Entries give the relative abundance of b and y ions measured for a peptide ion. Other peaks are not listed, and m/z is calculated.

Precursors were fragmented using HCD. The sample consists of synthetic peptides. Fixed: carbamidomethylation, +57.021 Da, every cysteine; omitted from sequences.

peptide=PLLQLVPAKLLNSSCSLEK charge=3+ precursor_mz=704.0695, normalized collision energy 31
moz 147.113 | h 319 | annotation y1
moz 211.144 | h 999 | annotation b2
moz 276.155 | h 122 | annotation y2
moz 324.228 | h 742 | annotation b3
moz 389.239 | h 55 | annotation y3
moz 452.287 | h 275 | annotation b4
moz 476.271 | h 50 | annotation y4
moz 537.358 | h 89 | annotation b10++
moz 565.371 | h 492 | annotation b5
moz 636.302 | h 78 | annotation y5
moz 664.439 | h 247 | annotation b6
moz 675.358 | h 61 | annotation y12++
moz 723.334 | h 147 | annotation y6
moz 773.419 | h 354 | annotation y14++
moz 810.366 | h 207 | annotation y7
moz 893.990 | h 607 | annotation y16++
moz 924.409 | h 482 | annotation y8
moz 950.532 | h 319 | annotation y17++
moz 1037.493 | h 274 | annotation y9

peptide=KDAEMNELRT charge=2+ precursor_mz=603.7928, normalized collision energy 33
moz 120.066 | h 221 | annotation y1
moz 244.129 | h 169 | annotation b2
moz 276.167 | h 105 | annotation y2
moz 315.166 | h 91 | annotation b3
moz 389.251 | h 443 | annotation y3
moz 444.209 | h 80 | annotation b4
moz 518.293 | h 87 | annotation y4
moz 544.264 | h 91 | annotation b9++
moz 632.336 | h 210 | annotation y5
moz 763.377 | h 490 | annotation y6
moz 892.419 | h 287 | annotation y7
moz 1078.483 | h 999 | annotation y9

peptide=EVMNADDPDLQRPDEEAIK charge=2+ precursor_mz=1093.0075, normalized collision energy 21
moz 589.319 | h 133 | annotation y5
moz 660.266 | h 181 | annotation b6
moz 705.865 | h 264 | annotation y12++
moz 763.378 | h 231 | annotation y13++
moz 775.293 | h 877 | annotation b7
moz 801.399 | h 88 | annotation y7
moz 913.432 | h 142 | annotation y16++
moz 927.894 | h 64 | annotation b16++
moz 963.413 | h 186 | annotation b17++
moz 978.952 | h 120 | annotation y17++
moz 987.372 | h 151 | annotation b9
moz 1019.955 | h 195 | annotation b18++
moz 1028.486 | h 94 | annotation y18++
moz 1198.643 | h 210 | annotation y10
moz 1410.722 | h 999 | annotation y12
moz 1525.749 | h 138 | annotation y13
moz 1596.696 | h 160 | annotation b14

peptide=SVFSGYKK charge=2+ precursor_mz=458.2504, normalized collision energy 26
moz 147.113 | h 40 | annotation y1
moz 187.108 | h 324 | annotation b2
moz 275.208 | h 45 | annotation y2
moz 291.666 | h 4 | annotation y5++
moz 334.176 | h 39 | annotation b3
moz 365.200 | h 313 | annotation y6++
moz 414.734 | h 42 | annotation y7++
moz 438.271 | h 16 | annotation y3
moz 495.293 | h 113 | annotation y4
moz 582.325 | h 296 | annotation y5
moz 729.393 | h 999 | annotation y6
moz 769.388 | h 4 | annotation b7
moz 828.461 | h 3 | annotation y7

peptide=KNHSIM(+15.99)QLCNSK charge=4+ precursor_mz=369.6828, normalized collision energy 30
moz 147.113 | h 301 | annotation y1
moz 234.145 | h 489 | annotation y2
moz 254.613 | h 33 | annotation y4++
moz 290.664 | h 147 | annotation b5++
moz 348.188 | h 401 | annotation y3
moz 364.181 | h 470 | annotation b6++
moz 380.204 | h 111 | annotation b3
moz 428.211 | h 257 | annotation b7++
moz 467.236 | h 57 | annotation b4
moz 484.753 | h 39 | annotation b8++
moz 508.218 | h 999 | annotation y4
moz 580.320 | h 149 | annotation b5
moz 621.302 | h 56 | annotation y5
moz 727.356 | h 151 | annotation b6